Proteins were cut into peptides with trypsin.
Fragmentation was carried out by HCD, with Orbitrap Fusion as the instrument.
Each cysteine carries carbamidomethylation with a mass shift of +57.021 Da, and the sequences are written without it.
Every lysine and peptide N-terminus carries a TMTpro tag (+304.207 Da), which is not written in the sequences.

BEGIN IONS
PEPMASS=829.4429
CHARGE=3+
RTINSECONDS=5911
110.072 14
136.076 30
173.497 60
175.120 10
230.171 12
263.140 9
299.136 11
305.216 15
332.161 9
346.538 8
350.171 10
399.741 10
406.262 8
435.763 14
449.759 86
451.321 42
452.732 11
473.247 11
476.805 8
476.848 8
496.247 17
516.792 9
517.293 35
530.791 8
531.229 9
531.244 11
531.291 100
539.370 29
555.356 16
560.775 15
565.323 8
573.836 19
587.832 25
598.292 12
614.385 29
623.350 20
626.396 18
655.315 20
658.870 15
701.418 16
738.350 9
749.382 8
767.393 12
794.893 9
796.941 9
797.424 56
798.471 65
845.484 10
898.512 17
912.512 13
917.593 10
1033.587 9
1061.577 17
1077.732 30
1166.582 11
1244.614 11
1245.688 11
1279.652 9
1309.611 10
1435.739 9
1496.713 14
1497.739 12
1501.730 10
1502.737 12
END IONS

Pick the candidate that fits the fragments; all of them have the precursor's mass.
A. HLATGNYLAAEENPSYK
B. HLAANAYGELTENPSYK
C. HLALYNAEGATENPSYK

A, i.e. HLATGNYLAAEENPSYK.

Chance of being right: 0.99
Fragment ions:
y1: 451.321
y2: 614.385
y3: 701.418
y4: 798.471
y4^2: 399.741
y5: 912.512
b2: 555.356
b3: 626.396
b6: 898.512
b6^2: 449.759
b7: 1061.577
b7^2: 531.291
b8^2: 587.832
b9: 1245.688
b9^2: 623.350
b10^2: 658.870
int(NPS): 299.136
imm. H: 110.072
imm. Y: 136.076
whole tag: 305.216